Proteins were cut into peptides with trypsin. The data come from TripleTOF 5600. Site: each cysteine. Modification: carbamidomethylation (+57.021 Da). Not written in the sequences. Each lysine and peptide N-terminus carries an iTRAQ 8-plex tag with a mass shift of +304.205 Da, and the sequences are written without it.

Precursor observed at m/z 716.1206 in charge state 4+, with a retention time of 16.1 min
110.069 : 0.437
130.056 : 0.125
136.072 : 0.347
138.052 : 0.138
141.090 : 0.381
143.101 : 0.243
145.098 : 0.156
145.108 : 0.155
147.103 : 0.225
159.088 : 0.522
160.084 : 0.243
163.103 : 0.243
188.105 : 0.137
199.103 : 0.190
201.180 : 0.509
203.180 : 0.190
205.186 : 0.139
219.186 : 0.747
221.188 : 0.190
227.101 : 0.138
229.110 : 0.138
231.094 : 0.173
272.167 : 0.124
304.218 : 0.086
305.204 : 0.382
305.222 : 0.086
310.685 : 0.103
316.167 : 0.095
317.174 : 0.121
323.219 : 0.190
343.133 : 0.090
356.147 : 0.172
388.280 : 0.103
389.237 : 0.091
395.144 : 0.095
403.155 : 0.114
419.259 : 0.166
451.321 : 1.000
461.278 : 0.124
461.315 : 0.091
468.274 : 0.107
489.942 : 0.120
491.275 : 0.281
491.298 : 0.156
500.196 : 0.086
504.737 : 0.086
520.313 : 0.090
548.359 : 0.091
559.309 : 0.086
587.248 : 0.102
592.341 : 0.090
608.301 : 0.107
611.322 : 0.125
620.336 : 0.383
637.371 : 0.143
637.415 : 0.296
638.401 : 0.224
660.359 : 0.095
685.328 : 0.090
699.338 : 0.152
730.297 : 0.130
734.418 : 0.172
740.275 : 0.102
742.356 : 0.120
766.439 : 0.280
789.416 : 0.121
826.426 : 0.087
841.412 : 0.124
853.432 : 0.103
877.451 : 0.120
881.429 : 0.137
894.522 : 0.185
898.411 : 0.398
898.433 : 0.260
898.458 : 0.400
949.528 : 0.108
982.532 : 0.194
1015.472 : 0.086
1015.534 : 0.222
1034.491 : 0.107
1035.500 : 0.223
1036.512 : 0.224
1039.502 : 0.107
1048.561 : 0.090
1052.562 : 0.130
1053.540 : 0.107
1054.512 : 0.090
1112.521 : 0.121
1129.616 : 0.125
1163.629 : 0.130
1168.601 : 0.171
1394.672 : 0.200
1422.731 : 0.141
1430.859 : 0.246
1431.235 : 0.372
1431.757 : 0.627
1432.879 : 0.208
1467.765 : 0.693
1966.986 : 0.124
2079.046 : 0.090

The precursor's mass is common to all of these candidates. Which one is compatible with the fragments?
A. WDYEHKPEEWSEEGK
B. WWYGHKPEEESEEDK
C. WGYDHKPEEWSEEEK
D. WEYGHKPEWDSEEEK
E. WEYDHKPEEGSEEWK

E, i.e. WEYDHKPEEGSEEWK. Matched b and y ions: 14 for A, 2 for B, 3 for C, 4 for D and 16 for E.

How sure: 99%
Ions assigned: 451.321 (y1); 766.439 (y3); 982.532 (y5); 1168.601 (y7); 1394.672 (y9); 2079.046 (y12); 491.298 (b1); 620.336 (b2); 898.433 (b4); 1035.500 (b5); 1467.765 (b6); 489.942 (b6+++); 608.301 (b9+++); 1966.986 (b11); 699.338 (b12+++); 742.356 (b13+++); 310.685 (y2-NH3++); 1039.502 (b12-H2O++); 592.341 (a2); 1431.235 (prec++); 356.147 (internal PEE); 110.069 (imm. H); 1036.512 (b5 isotope)